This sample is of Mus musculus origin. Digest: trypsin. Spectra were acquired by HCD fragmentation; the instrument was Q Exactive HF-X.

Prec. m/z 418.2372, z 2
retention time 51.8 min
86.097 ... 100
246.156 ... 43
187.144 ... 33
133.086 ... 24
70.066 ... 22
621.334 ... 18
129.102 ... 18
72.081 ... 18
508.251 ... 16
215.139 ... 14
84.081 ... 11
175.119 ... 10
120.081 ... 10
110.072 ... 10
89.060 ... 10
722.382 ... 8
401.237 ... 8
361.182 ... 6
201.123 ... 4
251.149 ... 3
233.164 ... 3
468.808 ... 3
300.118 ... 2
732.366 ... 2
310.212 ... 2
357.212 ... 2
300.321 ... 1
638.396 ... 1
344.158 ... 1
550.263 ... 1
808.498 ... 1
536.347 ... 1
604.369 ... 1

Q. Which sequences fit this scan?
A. LTIFDAR
Est. probability: 99%
Next best: none

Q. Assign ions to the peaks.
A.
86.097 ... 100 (imm L/I)
246.156 ... 43 (y2)
187.144 ... 33 (a2)
133.086 ... 24 (?)
70.066 ... 22 (?)
621.334 ... 18 (y5)
129.102 ... 18 (?)
72.081 ... 18 (?)
508.251 ... 16 (y4)
215.139 ... 14 (b2)
84.081 ... 11 (?)
175.119 ... 10 (y1)
120.081 ... 10 (imm F)
110.072 ... 10 (?)
89.060 ... 10 (?)
722.382 ... 8 (y6)
401.237 ... 8 (?)
361.182 ... 6 (y3)
201.123 ... 4 (?)
251.149 ... 3 (?)
233.164 ... 3 (?)
468.808 ... 3 (?)
300.118 ... 2 (?)
732.366 ... 2 (?)
310.212 ... 2 (b3-H2O)
357.212 ... 2 (?)
300.321 ... 1 (?)
638.396 ... 1 (?)
344.158 ... 1 (y3-NH3)
550.263 ... 1 (?)
808.498 ... 1 (?)
536.347 ... 1 (?)
604.369 ... 1 (?)

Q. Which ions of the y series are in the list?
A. y1, y2, y3, y4, y5 and y6.

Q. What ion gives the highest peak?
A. The ion imm L/I gives the peak at m/z 86.097; it corresponds to the immonium ion of leucine or isoleucine.